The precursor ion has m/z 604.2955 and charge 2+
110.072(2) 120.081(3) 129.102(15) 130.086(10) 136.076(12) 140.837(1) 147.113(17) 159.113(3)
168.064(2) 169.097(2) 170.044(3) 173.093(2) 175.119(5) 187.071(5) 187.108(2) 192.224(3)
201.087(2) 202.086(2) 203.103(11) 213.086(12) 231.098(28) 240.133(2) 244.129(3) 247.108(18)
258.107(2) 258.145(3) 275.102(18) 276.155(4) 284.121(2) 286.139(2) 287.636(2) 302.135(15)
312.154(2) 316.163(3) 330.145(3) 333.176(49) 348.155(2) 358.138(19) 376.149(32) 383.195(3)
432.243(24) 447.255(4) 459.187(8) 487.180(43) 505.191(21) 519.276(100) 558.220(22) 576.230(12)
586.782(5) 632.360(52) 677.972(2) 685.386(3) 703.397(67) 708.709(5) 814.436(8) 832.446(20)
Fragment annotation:
y1 +K 147.113
y2 +E 276.155
y3 +G 333.176
y4 +V 432.243
y5 +S 519.276
y6 +I 632.360
y7 +A 703.397
y8 +E 832.446
b2 +[-17.0265]-QY 275.102
b3 +T 376.149
b4 +E 505.191
b5 +A 576.230
y1-H2O 129.102
y1-NH3 130.086
y2-H2O 258.145
y7-H2O 685.386
y8-H2O 814.436
b3-H2O 358.138
b4-H2O 487.180
b5-H2O 558.220
a2 247.108
a3 348.155
SV-CO internal 159.113
SV-H2O internal 169.097
EA-CO internal 173.093
GE internal 187.071
SV internal 187.108
EA internal 201.087
TE-CO internal 203.103
TE-H2O internal 213.086
TE internal 231.098
SVG internal 244.129
TEA-H2O internal 284.121
VGE internal 286.139
TEA internal 302.135
imm Y 136.076
Best hit: [-17.0265]-QYTEAISVGEK
Estimated confidence: very high
Chemical formula: C53H82N12O20; Calculated mass: 1206.5768 Da; Error: -0.3 ppm; Matched intensity: 91%; Protein: CCR4-NOT transcription complex subunit 10 (CNOT10, Q9H9A5); Species: Homo sapiens; Measured neutral mass: 1206.576 Da

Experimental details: The sample under study is from Homo sapiens. For digestion, trypsin was used. The experiment used HCD for fragmentation.